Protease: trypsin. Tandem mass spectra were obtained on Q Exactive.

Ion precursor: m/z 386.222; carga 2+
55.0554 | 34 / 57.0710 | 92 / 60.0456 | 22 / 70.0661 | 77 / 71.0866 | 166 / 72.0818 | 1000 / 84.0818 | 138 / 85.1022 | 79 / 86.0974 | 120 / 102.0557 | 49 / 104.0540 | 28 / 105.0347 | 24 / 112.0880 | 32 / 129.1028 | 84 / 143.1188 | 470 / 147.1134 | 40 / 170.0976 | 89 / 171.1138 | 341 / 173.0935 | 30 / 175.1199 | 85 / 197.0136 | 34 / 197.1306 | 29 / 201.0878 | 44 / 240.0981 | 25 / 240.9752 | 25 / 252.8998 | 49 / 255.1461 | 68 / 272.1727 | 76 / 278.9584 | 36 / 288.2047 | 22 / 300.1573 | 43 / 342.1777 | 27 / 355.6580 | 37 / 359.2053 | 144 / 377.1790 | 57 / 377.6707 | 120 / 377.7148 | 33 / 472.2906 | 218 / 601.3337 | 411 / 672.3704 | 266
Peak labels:
| m/z | ion |
|---|---|
| 175.12 | y1 |
| 272.17 | y2 |
| 359.21 | y3 |
| 472.29 | y4 |
| 601.33 | y5 |
| 672.37 | y6 |
| 171.11 | b2 |
| 300.16 | b3 |
| 255.15 | y2-17 |
| 342.18 | y3-17 |
| 143.12 | a2 |
| 377.71 | precursor-17(2+) |
| 173.09 | internal-AE-28 |
| 201.09 | internal-AE |
| 60.05 | imm(S) |
| 70.07 | imm(P) |
| 72.08 | imm(V) |
| 86.10 | imm(L/I) |
| 102.06 | imm(E) |
| 112.09 | imm(R-17) |
Putative peptide: VAELSPR (confident)
Calculated monoisotopic mass: 770.4287 Da; Share of listed intensity explained: 75%; Bonds covered: 6 of 6; Order taken from the database: none